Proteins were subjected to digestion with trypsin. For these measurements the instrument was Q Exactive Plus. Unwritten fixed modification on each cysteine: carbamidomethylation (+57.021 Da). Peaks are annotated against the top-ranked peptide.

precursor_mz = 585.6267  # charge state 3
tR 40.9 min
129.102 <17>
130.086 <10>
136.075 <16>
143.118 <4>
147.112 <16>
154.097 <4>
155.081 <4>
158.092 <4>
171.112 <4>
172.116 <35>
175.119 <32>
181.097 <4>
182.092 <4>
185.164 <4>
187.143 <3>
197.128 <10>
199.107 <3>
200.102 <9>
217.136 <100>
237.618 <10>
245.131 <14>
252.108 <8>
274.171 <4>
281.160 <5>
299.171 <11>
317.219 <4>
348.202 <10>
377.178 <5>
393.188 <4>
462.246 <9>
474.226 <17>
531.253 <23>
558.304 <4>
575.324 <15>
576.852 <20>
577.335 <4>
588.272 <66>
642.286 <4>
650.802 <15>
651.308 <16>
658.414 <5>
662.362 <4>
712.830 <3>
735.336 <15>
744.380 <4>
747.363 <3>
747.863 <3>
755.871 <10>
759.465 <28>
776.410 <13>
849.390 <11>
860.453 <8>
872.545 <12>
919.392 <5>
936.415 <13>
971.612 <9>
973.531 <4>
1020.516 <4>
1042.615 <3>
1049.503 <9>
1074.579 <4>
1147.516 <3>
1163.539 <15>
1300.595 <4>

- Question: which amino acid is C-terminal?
  R, arginine.

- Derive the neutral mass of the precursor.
  1753.858 Da, where the mass equals 3 times (m/z − 1.00728).

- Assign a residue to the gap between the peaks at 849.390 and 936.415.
  The step is 87.025; serine (S) has residue mass 87.032 and matches it.

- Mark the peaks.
  175.119: y_1
377.178: y_3
474.226: y_4
237.618: y_4++
531.253: y_5
588.272: y_6
735.336: y_7
849.390: y_8
936.415: y_9
1049.503: y_10
1163.539: y_11
1300.595: y_12
650.802: y_12++
755.871: y_14++
245.131: b_2
1020.516: b_9
158.092: y_1-NH3
919.392: y_9-NH3
642.286: y_12-NH3++
747.363: y_14-NH3++
217.136: a_2
155.081: internal GP
252.108: internal HN
348.202: internal PLH
462.246: internal PLHN
575.324: internal PLHNL
662.362: internal PLHNLS
651.308: y_12++ isotope
747.863: y_14-NH3++ isotope

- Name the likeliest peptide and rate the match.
  MLPLHNLSNFGGPSDR
Est. probability: 0.99
Probably co-isolated: QAVITEIVAVK (2+), giving y_1 147.112, b_2 200.102, b_3 299.171, y_3 317.219, y_6 658.414, y_8 872.545, y_9 971.612